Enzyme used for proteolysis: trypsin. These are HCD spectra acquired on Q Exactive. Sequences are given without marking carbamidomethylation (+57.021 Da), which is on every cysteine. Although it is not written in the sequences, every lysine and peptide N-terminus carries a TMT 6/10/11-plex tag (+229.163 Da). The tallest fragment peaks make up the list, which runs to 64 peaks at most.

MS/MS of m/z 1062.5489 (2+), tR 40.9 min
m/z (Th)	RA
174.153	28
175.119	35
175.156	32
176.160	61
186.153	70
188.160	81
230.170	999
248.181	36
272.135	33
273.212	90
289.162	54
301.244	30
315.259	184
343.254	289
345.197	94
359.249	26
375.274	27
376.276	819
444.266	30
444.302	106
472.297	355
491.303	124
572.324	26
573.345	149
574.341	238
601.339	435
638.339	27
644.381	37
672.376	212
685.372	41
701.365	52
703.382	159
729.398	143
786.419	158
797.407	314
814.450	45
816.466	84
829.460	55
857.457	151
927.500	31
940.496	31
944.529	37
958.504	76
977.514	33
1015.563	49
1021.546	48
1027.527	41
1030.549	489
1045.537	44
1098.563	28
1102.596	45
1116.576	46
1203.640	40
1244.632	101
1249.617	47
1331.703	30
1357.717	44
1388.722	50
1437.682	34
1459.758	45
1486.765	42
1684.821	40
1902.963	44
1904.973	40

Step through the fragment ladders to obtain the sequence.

At charge 2+, a precursor m/z of 1062.5489 gives a neutral mass of 2123.083 Da.

In the y series, reading runs from the C-terminus and begins at water plus a proton (19.018):
y1 376.276: +357.258 = K(+229.16)
y2 491.303: +115.027 = a gap consistent with D
y3 638.339: +147.036 = M(+15.99)
Step from the last y ion to MH+: 1485.75 = a gap, not read here

From a start of one proton (1.007), the b ions read from the N-terminal end:
b1 343.254: +342.247 = L/I with the terminal +229.16
b2 472.297: +129.043 = E
b3 601.339: +129.042 = E
b4 672.376: +71.037 = A
b5 729.398: +57.022 = G
b6 786.419: +57.021 = G
b7 857.457: +71.038 = A
b8 958.504: +101.047 = T
b9 1045.537: +87.033 = S
b10 1116.576: +71.039 = A
b11 1244.632: +128.056 = Q
b12 1357.717: +113.085 = L/I
b13 1486.765: +129.048 = E
MH+ minus water minus the last b ion: 619.31 = a gap, not read here

From these steps alone: LEEAGGATSAQLEM[+15.9949][115.027]K. Leu and Ile weigh the same, so both are written L.

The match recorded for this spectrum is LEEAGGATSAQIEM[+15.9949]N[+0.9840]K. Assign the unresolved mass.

Gap 115.027 -> N[+0.9840] (115.027)
Total: 2123.082 Da calculated, 2123.083 Da from the precursor.

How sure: secure
Ions assigned: intact tag at 230.17 | a1 at 315.26 | b1 at 343.25 | y1-NH3 at 359.25 | y1 at 376.28 | a2 at 444.30 | b2 at 472.30 | y2 at 491.30 | a3 at 573.35 | y3-CH4SO at 574.34 | b3 at 601.34 | y3 at 638.34 | a4 at 644.38 | b4 at 672.38 | y4-CH4SO at 703.38 | b5 at 729.40 | b6 at 786.42 | y5-CH4SO at 816.47 | a7 at 829.46 | b7 at 857.46 | b8-H2O at 940.50 | y6-CH4SO at 944.53 | b8 at 958.50 | y7-CH4SO at 1015.56 | b9-H2O at 1027.53 | parent-CH4SO 2+ at 1030.55 | b9 at 1045.54 | b10-H2O at 1098.56 | y8-CH4SO at 1102.60 | b10 at 1116.58 | y9-CH4SO at 1203.64 | b11 at 1244.63 | y11-CH4SO at 1331.70 | b12 at 1357.72 | y12-CH4SO at 1388.72 | y13-CH4SO at 1459.76 | b13 at 1486.77 | b15-CH4SO at 1684.82